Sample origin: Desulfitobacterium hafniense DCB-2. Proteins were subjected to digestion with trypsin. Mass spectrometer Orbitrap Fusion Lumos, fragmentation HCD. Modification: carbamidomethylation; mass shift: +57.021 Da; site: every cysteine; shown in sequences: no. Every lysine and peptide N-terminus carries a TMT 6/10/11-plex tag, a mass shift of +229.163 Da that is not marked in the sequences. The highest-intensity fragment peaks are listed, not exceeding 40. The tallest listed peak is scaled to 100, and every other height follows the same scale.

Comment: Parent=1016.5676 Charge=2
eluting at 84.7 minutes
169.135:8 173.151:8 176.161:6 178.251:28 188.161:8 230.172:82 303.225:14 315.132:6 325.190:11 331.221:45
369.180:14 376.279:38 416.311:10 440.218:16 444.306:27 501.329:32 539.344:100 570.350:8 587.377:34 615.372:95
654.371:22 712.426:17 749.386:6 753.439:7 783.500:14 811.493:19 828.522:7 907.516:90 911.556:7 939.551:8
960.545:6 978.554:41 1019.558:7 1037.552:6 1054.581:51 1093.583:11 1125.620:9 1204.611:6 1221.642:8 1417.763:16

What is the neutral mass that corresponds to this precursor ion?
Applying (m/z − 1.00728) × 2 yields 2031.121 Da.

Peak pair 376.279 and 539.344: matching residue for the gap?
The distance between the peaks is 163.065, which fits the residue mass of tyrosine (Y), 163.063.

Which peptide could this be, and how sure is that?
#1 TIGNPVQDAPGVDYK (very strong)

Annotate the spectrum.
mz,ion
539.34,y2
615.37,b4
907.52,y6
230.17,cleaved tag
1054.58,b8
331.22,b1
978.55,y7
376.28,y1
587.38,a4
501.33,b3
444.31,b2
654.37,y3
811.49,b6
712.43,b5
1417.76,y11
440.22,internal PVQD
303.23,a1
369.18,internal PGVD
783.50,a6
1093.58,y8
325.19,internal PVQ
416.31,a2
1125.62,b9
1221.64,y9
939.55,b7
753.44,y4
911.56,a7
315.13,internal QDA
1204.61,y9-NH3
960.55,y7-H2O
1037.55,b8-NH3

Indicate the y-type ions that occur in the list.
y1, y2, y3, y4, y6, y7, y8, y9 and y11.